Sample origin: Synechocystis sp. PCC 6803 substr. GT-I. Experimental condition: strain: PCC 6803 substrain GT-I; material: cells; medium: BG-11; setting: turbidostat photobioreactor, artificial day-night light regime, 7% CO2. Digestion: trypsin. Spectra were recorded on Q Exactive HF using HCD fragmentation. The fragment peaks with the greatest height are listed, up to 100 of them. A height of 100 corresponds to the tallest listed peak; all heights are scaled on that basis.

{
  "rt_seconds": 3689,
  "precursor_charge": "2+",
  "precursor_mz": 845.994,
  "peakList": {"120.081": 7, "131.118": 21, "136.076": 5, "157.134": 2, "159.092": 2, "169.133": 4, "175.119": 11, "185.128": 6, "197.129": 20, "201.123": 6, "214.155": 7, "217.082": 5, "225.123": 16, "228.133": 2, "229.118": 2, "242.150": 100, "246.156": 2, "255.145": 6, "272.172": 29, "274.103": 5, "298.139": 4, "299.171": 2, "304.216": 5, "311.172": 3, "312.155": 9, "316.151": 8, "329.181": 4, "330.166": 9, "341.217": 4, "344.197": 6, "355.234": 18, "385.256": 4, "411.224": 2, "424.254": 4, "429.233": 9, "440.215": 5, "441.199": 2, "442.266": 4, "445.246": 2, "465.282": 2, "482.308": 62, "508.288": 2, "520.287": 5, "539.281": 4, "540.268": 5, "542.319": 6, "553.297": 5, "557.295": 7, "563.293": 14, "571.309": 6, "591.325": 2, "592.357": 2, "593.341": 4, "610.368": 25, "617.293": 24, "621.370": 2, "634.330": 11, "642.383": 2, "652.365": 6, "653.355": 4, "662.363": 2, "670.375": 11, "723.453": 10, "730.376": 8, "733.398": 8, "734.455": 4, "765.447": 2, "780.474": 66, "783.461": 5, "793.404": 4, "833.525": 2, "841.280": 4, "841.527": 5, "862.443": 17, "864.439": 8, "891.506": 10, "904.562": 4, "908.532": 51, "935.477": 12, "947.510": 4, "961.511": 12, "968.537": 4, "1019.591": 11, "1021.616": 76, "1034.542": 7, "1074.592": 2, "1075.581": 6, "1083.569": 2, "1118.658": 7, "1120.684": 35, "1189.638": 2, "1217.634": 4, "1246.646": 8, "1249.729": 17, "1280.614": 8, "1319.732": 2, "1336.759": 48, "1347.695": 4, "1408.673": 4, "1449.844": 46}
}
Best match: LQLSEVLQGLQPLPR
Probability: 99%
Modified residues: none
Backbone bonds with an ion: 13 of 14
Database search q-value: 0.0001
Protein match: Slr0211 protein (slr0211, Q55784)
Location: 347-361
Organism: Synechocystis sp.
Measured neutral mass: 1689.973 Da
Order not shown by the fragments: L1-Q2
Identified fragments:
y1: 175.119
int(LS): 201.123
a2: 214.155
int(SE): 217.082
b2-17: 225.123
int(EV): 229.118
b2: 242.150
y2-17: 255.145
y2: 272.172
int(SEV-18): 298.139
int(LQG): 299.171
int(QLS-18): 311.172
int(LSE-18): 312.155
int(SEV): 316.151
int(QLS): 329.181
int(LSE): 330.166
int(VLQ): 341.217
b3: 355.234
y3: 385.256
b4-18: 424.254
int(LSEV): 429.233
b4: 442.266
y4-17: 465.282
y4: 482.308
b5-18: 553.297
b5: 571.309
y5-17: 593.341
y5: 610.368
a6: 642.383
b6-18: 652.365
b6-17: 653.355
b6: 670.375
y6: 723.453
b7-18: 765.447
y7: 780.474
b7: 783.461
y8-17: 891.506
y8: 908.532
b9: 968.537
y9: 1021.616
y10: 1120.684
y11: 1249.729
y12-17: 1319.732
y12: 1336.759
y13: 1449.844